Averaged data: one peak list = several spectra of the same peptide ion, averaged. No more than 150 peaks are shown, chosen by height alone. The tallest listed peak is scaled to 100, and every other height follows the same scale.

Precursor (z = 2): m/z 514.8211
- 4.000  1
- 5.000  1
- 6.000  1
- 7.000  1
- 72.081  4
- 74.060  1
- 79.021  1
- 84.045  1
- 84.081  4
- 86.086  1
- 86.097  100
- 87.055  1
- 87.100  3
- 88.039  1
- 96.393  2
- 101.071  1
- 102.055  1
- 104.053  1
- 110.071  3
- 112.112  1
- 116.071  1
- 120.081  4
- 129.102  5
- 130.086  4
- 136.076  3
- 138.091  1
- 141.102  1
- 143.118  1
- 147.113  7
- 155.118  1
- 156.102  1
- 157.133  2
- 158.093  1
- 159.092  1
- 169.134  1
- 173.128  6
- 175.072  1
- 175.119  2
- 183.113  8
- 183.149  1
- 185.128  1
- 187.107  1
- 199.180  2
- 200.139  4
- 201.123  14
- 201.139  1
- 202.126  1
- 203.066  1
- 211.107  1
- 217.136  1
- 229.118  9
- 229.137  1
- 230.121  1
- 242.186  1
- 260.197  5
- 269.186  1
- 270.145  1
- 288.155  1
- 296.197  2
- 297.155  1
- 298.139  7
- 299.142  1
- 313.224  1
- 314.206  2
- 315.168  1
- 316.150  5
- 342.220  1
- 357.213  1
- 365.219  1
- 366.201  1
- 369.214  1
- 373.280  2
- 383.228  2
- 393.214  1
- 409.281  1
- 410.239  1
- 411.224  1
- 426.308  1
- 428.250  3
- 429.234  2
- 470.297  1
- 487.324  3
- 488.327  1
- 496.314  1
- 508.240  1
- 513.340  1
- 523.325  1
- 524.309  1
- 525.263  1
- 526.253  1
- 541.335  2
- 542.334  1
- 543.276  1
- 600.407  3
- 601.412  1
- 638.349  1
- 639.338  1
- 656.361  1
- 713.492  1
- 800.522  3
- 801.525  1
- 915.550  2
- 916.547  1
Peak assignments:
imm. K-NH3 84.081
imm. L/I 86.097
imm. N 87.055
imm. L/I M+1 87.100
imm. D 88.039
y1-H2O 129.102
y1-NH3 130.086
y1 147.113
internal DS-CO 175.072
a2 201.123
a2 M+1 202.126
internal DS 203.066
b2-H2O 211.107
b2 229.118
b2 M+1 230.121
y2-H2O 242.186
y2 260.197
a3 288.155
internal SLL-H2O 296.197
b3-H2O 298.139
b3-H2O M+1 299.142
internal SLL 314.206
b3 316.150
y3 373.280
b4-H2O 411.224
internal SLLN 428.250
b4 429.234
y4-NH3 470.297
y4 487.324
y4 M+1 488.327
b5-H2O 524.309
y5 600.407
y5 M+1 601.412
b6-H2O 638.349
b6-NH3 639.338
b6 656.361
y6 713.492
y7 800.522
y7 M+1 801.525
y8 915.550
y8 M+1 916.547
Best candidate: IDSLLNIIK
Estimated probability: 99%
Calculated monoisotopic mass: 1027.6277 Da
Intensity explained: 74%
Bonds covered: 8 of 8
Order not fixed by the main ion series: none

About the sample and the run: The sample was obtained from Escherichia coli. Fragmentation used: HCD.